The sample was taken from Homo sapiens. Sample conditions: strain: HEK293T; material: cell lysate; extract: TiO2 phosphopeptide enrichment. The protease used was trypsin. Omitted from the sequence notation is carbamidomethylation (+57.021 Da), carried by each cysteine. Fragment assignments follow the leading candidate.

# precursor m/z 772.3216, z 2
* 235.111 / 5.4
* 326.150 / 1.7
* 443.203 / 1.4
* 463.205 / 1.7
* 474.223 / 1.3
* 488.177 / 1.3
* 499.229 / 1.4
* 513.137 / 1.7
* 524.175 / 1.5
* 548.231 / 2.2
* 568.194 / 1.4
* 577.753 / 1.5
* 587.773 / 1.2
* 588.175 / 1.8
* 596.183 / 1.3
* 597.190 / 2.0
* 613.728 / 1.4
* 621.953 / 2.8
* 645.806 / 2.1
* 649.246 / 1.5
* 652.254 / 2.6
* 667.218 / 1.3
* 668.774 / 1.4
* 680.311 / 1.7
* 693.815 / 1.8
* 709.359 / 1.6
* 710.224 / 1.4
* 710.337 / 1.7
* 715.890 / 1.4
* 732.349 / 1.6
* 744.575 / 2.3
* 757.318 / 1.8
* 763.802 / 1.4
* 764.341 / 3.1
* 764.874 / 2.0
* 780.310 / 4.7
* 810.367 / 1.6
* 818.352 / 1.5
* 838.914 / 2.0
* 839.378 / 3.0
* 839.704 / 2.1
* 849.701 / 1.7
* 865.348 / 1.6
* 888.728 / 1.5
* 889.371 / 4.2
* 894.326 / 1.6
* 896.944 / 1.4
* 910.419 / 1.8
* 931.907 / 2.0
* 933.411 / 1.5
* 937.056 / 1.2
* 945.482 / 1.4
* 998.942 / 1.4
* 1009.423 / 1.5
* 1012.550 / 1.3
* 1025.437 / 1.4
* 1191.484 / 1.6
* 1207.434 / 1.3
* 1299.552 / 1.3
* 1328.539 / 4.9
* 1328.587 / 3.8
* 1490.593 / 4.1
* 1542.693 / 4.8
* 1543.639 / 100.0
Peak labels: {"a4": 568.194, "b4": 596.183, "b5": 667.218, "p-NH3²⁺": 763.802, "y6": 764.341, "b6": 780.310, "y9": 1191.484, "y10": 1328.539, "p": 1543.639}
Proposed peptide: SQHY[Phospho]ALLDNSCR
Match probability: 0.90
Cleavages seen: 5 of 11
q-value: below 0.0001
Taxon: Homo sapiens
Observed mass: 1542.629 Da